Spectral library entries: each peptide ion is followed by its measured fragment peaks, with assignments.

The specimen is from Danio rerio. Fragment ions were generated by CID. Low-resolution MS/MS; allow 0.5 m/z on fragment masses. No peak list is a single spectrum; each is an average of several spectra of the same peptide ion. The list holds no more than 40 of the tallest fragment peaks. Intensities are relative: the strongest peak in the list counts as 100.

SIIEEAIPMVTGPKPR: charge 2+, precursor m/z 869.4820
'329.80','6'
'424.80','4'
'443.00','4' b4
'491.60','5' y9++
'496.00','4'
'512.40','6'
'554.00','12' b5-H2O or y5
'625.20','21' b6-H2O
'643.20','10' b6
'648.20','5' y12++
'655.20','10' y6
'711.20','5'
'713.20','5' y13++
'738.20','6' b7-H2O
'754.20','5' y7
'756.20','6' b7
'769.80','5'
'860.80','7'
'965.40','4' y9-NH3
'982.40','100' y9
'984.20','23' b9
'986.20','4'
'1095.40','12' y10
'1097.40','4'
'1166.40','7'
'1424.60','3' y13
Probability correct: 0.99

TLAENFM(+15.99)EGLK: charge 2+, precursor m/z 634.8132
'186.60','14'
'214.80','12' b2
'285.80','12'
'415.00','15' b4
'446.00','17' y4
'509.40','10'
'527.60','76' y9++
'528.00','50'
'528.40','18'
'529.00','12'
'584.00','10' y10++
'593.00','26' y5
'594.00','11' y5 iso1
'602.60','11'
'603.00','12'
'603.60','10'
'625.60','26' precursor-H2O++
'626.00','28'
'626.60','26'
'627.00','12'
'628.00','11'
'630.80','10'
'632.60','15'
'659.00','10' b6-NH3
'740.20','25' y6
'741.20','14' y6 iso1
'853.40','24'
'854.20','67' y7
'855.20','28' y7 iso1
'856.20','11'
'983.20','39' y8
'984.20','20' y8 iso1
'985.20','12'
'1054.40','100' y9
'1055.20','64'
'1056.20','26'
'1104.40','9'
'1105.20','15' b10-NH3
'1106.20','10' b10-NH3 iso1
'1122.40','13' b10
Probability correct: 0.99

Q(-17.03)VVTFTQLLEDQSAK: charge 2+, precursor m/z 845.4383
'305.20','25' y3
'393.20','29' b4-H2O
'433.20','17' y4
'531.40','13' y5-NH3
'540.40','27' b5-H2O
'548.40','62' y5
'659.40','34' b6
'677.40','86' y6
'682.40','27'
'690.80','100' y12++
'705.80','11'
'740.00','24'
'790.40','26' y7
'832.60','20'
'834.40','25'
'837.40','87' precursor-NH3++
'838.00','22'
'885.20','14'
'900.60','75' b8
'903.60','21' y8
'905.60','12'
'1013.60','50' b9
'1015.60','25'
'1031.60','42' y9
'1114.60','12' y10-H2O or a10
'1133.60','36'
'1134.80','13'
'1142.60','45' b10
'1257.20','14'
'1279.80','14' y11
'1474.60','18'
'1526.80','13' b14-NH3
Probability correct: 0.99

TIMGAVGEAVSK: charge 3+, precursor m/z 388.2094
'187.00','20'
'215.00','9' b2
'234.00','13' y2
'273.00','36'
'273.60','12'
'286.60','13'
'287.00','37' b6++
'295.60','85' y6++
'296.60','9'
'315.60','22' b7++
'316.20','10'
'333.20','30' y3
'345.20','35' y7++
'345.60','10'
'346.20','9'
'380.20','17' b8++
'381.20','9'
'382.20','34' precursor-H2O+++
'383.20','10'
'404.20','49' y4
'405.20','9' y4 iso1
'415.60','21' b9++
'416.20','12'
'456.20','32' b5-H2O or b10-H2O++
'457.20','10'
'465.20','14' b10++
'465.80','9'
'474.20','71' b5
'474.80','36' y10++
'475.20','37'
'475.80','10'
'476.20','9'
'533.20','17' y5
'555.40','20'
'556.20','9'
'573.40','26' b6
'574.20','10'
'590.40','100' y6
'591.20','27'
'759.40','9' b8
Probability correct: 0.99

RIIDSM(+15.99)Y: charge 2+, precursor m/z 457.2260
'164.60','11'
'165.00','9'
'181.60','25'
'182.00','36' y1
'182.60','7'
'328.80','7'
'329.20','8' y2
'357.40','19'
'357.80','18'
'358.20','11'
'366.80','8' b6++
'383.00','19'
'383.40','17' b3
'407.20','6'
'415.80','13'
'416.20','14' y3
'425.00','44'
'433.40','6'
'434.00','14'
'438.20','7'
'439.00','11'
'439.40','7'
'446.80','10'
'447.20','8'
'448.20','67' precursor-H2O++
'448.80','23'
'449.20','15'
'450.20','6'
'451.60','7'
'455.00','9'
'475.20','6'
'498.40','16' b4
'527.20','6'
'531.00','12' y4
'585.40','11' b5
'714.40','12' b6-H2O
'732.40','100' b6
'733.20','35'
'734.40','12'
'735.00','7'
Probability correct: 0.95